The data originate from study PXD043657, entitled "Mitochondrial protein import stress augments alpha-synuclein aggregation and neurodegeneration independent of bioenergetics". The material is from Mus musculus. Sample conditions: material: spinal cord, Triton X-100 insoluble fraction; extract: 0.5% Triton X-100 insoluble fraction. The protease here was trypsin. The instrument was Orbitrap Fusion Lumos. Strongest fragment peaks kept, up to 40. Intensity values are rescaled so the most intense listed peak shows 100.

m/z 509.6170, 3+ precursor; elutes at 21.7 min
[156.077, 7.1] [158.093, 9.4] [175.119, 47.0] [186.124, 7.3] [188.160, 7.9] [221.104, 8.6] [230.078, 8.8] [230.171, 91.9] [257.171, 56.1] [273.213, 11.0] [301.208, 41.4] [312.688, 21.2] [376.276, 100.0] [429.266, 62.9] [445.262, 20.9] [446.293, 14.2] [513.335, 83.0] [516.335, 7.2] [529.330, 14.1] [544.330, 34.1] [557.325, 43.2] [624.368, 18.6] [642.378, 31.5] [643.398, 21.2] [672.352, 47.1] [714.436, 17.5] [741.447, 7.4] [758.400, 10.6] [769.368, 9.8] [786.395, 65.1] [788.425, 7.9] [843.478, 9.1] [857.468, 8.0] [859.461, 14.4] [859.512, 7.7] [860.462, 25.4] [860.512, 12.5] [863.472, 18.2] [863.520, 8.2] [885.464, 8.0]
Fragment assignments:
* 376.28 = y1
* 513.34 = y2
* 257.17 = y2^2
* 642.38 = y3
* 741.45 = y4
* 301.21 = b1
* 429.27 = b2
* 557.33 = b3
* 672.35 = b4
* 786.40 = b5
* 885.46 = b6
* 624.37 = y3-H2O
* 312.69 = y3-H2O^2
* 769.37 = b5-NH3
* 273.21 = a1
* 529.33 = a3
* 758.40 = a5
* 857.47 = a6
* 230.08 = internal N[Deamidated]N
* 230.17 = whole tag
Assignment: [TMT6plex]-AQQN[Deamidated]NVEHK[TMT6plex]
Chance of being right: 95%
Formula: C59[13C]8H109N17[15N]2O21
Intensity explained: 71%
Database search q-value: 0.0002
Organism: Mus musculus
Stretches of unproven order: none